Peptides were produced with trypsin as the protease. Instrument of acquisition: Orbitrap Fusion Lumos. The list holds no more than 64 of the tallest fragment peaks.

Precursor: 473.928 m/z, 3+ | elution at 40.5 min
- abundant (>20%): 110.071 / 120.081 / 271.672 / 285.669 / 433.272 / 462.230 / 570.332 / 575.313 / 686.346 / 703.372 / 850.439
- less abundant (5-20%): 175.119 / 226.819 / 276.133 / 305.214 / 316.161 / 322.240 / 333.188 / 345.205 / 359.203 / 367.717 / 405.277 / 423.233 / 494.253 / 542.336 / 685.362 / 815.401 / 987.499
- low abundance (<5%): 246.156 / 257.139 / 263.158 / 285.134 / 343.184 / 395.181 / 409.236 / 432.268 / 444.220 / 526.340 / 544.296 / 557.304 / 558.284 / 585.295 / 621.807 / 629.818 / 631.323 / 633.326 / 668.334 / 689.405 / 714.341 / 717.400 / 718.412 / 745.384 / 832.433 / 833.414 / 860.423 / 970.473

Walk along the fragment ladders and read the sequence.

Taking the precursor at m/z 473.928 with its charge of 3+, we get a neutral mass of 1418.762 Da.

Reading the y ions from the C-terminus, with water plus a proton (19.018) as the start:
y1 175.119: +156.101 = R
y2 246.156: +71.037 = A
y3 333.188: +87.032 = S
y4 462.230: +129.042 = E
y5 575.313: +113.083 = L/I
y6 703.372: +128.059 = Q
y7 850.439: +147.067 = F
y8 987.499: +137.060 = H
Last y ion to MH+: 432.27 = Q with the terminal +304.21

Beginning at a proton (1.007), read the b ions from the N-terminus:
b1 433.272: +432.265 = Q with the terminal +304.21
b2 570.332: +137.060 = H
b3 717.400: +147.068 = F

Calculated mass 1418.759 Da; matched peptide (+304.21)-QHFQIESAR. Caveat: nothing in these steps tells L from I.

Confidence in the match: 99%
Matched peaks: 175.119: y1 | 246.156: y2 | 333.188: y3 | 462.230: y4 | 575.313: y5 | 703.372: y6 | 850.439: y7 | 987.499: y8 | 494.253: y8++ | 433.272: b1 | 570.332: b2 | 285.669: b2++ | 717.400: b3 | 359.203: b3++ | 423.233: b4++ | 544.296: b6++ | 316.161: y3-NH3 | 444.220: y4-H2O | 557.304: y5-H2O | 558.284: y5-NH3 | 685.362: y6-H2O | 686.346: y6-NH3 | 343.184: y6-H2O++ | 832.433: y7-H2O | 833.414: y7-NH3 | 970.473: y8-NH3 | 405.277: a1 | 542.336: a2 | 689.405: a3 | 257.139: internal-HF-CO | 276.133: internal-FQ | 285.134: internal-HF | 110.071: Imm-H | 120.081: Imm-F | 305.214: cleaved tag